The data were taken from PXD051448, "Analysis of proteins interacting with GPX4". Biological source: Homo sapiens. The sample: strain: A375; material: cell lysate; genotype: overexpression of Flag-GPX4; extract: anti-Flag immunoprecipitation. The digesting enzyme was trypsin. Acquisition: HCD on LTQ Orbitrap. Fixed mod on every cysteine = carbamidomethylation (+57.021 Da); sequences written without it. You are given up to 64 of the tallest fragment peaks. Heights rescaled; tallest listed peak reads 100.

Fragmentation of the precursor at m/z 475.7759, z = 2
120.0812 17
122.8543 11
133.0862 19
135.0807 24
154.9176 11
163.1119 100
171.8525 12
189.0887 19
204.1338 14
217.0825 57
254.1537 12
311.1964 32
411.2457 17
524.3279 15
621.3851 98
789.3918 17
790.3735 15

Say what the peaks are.
y3 411.25; y4 524.33; y5 621.39; y5++ 311.20; b2 217.08; y4-NH3++ 254.15; a2 189.09

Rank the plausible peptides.
SELPIVHR [0.99]

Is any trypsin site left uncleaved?
Zero.

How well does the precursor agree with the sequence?
That is an error of +2.9 ppm, since the calculated m/z is 475.7745.